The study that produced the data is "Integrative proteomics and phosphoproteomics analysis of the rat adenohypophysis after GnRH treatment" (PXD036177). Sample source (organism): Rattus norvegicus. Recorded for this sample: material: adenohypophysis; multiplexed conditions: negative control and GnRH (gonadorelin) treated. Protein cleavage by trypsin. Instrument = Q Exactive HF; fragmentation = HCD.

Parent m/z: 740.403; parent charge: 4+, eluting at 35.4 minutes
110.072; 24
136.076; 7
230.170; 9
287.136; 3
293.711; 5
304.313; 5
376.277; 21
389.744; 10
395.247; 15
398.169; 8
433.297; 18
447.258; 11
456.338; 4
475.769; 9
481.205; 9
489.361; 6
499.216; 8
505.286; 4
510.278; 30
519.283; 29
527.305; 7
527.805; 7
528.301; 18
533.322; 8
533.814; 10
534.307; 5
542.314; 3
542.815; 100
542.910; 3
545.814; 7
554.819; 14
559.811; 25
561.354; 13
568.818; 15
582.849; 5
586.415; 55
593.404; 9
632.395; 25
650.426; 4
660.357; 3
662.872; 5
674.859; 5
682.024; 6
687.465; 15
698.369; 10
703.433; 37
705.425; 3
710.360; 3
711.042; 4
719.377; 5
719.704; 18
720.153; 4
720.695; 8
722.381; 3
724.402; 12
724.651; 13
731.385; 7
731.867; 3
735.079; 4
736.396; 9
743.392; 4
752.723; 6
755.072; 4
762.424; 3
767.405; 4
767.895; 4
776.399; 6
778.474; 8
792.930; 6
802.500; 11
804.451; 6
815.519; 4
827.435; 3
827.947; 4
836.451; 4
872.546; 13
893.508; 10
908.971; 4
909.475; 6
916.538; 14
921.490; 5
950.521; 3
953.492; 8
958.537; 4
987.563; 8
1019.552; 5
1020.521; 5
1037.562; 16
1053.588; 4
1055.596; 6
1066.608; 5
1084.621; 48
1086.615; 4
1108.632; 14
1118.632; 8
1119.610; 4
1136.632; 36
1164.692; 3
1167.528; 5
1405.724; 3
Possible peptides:
1. [+229.1629]-K[+229.1629]SDIYVC[+57.0215]M[+15.9949]ISYAHNVAAQGK[+229.1629] (prob. 99%)
Calculated monoisotopic mass: 2957.5712 Da
Explained intensity: 31%
Bonds covered: 15 of 19
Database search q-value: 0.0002
From protein: Rab GDP dissociation inhibitor alpha (Gdi1, P50398)
Residues: 329-348
Organism: Rattus norvegicus
Observed mass: 2957.583 Da
Residues the ladder does not order: K1-D3, I4-Y5, Y11-A12
Assignments:
| m/z | ion |
|---|---|
| 376.277 | y1 +K[+229.1629] |
| 433.297 | y2 +G |
| 561.354 | y3 +Q |
| 632.395 | y4 +A |
| 703.433 | y5 +A |
| 802.500 | y6 +V |
| 916.538 | y7 +N |
| 1053.588 | y8 +H |
| 527.305 | y8^2 |
| 395.247 | b3^2 +[+229.1629]-K[+229.1629]SD |
| 533.322 | b5^2 +IY |
| 1164.692 | b6 +V |
| 582.849 | b6^2 |
| 662.872 | b7^2 +C[+57.0215] |
| 736.396 | b8^2 +M[+15.9949] |
| 792.930 | b9^2 +I |
| 836.451 | b10^2 +S |
| 953.492 | b12^2 +YA |
| 719.704 | b14^3 +HN |
| 752.723 | b15^3 +V |
| 776.399 | b16^3 +A |
| 827.435 | b10-H2O^2 |
| 827.947 | b10-NH3^2 |
| 908.971 | b11-H2O^2 |
| 909.475 | b11-NH3^2 |
| 724.402 | p-CH4SO^4 |
| 110.072 | immonium H |
| 136.076 | immonium Y |
| 230.170 | whole tag |
| 527.805 | y8^2+i |
| 724.651 | p-CH4SO^4+i |